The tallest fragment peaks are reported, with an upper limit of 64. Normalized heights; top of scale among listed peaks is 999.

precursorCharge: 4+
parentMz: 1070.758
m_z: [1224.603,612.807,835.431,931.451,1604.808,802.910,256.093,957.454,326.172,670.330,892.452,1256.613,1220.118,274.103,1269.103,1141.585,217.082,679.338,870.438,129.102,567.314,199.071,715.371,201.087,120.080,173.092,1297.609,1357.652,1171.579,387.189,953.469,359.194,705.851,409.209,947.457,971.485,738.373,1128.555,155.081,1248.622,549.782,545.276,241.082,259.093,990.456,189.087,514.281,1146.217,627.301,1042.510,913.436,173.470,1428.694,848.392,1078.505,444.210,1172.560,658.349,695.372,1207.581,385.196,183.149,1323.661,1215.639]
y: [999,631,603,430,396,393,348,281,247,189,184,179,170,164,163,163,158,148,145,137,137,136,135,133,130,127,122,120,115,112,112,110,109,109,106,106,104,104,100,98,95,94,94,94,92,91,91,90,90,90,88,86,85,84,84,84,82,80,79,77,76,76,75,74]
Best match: DTGLGDKPFPLDTAEEGPPS[Phospho]TAIQGTPPSVPGLGQEEHVMK (prob. 0.35) or DTGLGDKPFPLDTAEEGPPSTAIQGT[Phospho]PPSVPGLGQEEHVMK (prob. 0.35) or DTGLGDKPFPLDTAEEGPPST[Phospho]AIQGTPPSVPGLGQEEHVMK (prob. 0.20)
Precursor neutral mass: 4279.003 Da
Peak annotations for the leading candidate: 1224.603 y11, 612.807 y11++, 931.451 b9, 1604.808 y15, 802.910 y15++, 256.093 b3-H2O, 957.454 y8, 326.172 int(PLD), 1256.613 b12, 1220.118 y24-H3PO4++, 274.103 b3, 1269.103 y24++, 1141.585 b11, 217.082 b2, 679.338 b13++, 129.102 y1-H2O, 199.071 b2-H2O, 201.087 int(AE), 120.080 immonium F, 173.092 int(TA), 1297.609 y25++, 1357.652 b13, 1171.579 y23-H3PO4++, 387.189 b4, 359.194 a4, 705.851 y13++, 155.081 int(GP), 1248.622 y25-H3PO4++, 241.082 int(EE-H2O), 259.093 int(EE), 189.087 a2, 514.281 y4, 627.301 int(PLDTAE), 913.436 b9-H2O, 1428.694 b14, 444.210 b5, 1207.581 y11-NH3, 1323.661 y12

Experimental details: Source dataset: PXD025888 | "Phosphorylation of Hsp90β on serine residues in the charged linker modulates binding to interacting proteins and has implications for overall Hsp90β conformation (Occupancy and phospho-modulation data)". Organism of origin: Homo sapiens. MS/MS acquired on Orbitrap Fusion.